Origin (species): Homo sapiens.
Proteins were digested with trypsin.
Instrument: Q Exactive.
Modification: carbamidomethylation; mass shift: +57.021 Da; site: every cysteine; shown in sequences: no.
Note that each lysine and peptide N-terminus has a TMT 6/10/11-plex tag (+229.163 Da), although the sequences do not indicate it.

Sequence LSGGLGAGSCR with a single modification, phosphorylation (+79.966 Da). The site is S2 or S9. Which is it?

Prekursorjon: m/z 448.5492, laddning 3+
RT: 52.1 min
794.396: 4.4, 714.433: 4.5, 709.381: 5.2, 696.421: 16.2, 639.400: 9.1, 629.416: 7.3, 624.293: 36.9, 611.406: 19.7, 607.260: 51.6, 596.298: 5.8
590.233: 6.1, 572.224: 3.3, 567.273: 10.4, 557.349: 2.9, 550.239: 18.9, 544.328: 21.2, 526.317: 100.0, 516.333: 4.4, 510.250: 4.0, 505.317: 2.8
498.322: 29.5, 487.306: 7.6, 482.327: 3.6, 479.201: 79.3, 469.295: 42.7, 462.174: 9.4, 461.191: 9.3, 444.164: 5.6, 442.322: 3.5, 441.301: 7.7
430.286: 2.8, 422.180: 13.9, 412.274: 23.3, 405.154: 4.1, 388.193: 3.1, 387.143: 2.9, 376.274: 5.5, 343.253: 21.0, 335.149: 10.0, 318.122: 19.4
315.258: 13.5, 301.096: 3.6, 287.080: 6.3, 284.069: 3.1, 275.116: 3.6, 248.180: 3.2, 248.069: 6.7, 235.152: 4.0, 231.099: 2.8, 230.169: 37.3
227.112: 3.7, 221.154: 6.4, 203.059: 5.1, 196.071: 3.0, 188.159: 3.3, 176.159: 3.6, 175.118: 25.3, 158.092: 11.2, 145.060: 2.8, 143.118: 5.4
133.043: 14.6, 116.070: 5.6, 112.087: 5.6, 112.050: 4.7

The assignment to S2 agrees with y4 at 479.201, y6 at 607.260 and b4 at 624.293, while the assignment to S9 does not. Assigned site S2: LS[+79.9663]GGLGAGSCR.

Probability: 99%
Annotation: y1 = 175.12 | y2 = 335.15 | y3 = 422.18 | y4 = 479.20 | y5 = 550.24 | y6 = 607.26 | b1 = 343.25 | b2 = 510.25 | b3 = 567.27 | b4 = 624.29 | b6 = 794.40 | y1-NH3 = 158.09 | y2-NH3 = 318.12 | y3-NH3 = 405.15 | y4-H2O = 461.19 | y4-NH3 = 462.17 | y4-H2O++ = 231.10 | y6-NH3 = 590.23 | b2-H3PO4 = 412.27 | b3-H3PO4 = 469.30 | b4-H3PO4 = 526.32 | b5-H3PO4 = 639.40 | b6-H3PO4 = 696.42 | a1 = 315.26 | a4 = 596.30 | internal GS = 145.06 | internal SC = 248.07 | imm R-NH3 = 112.09 | imm C(cam) = 133.04 | tag ion = 230.17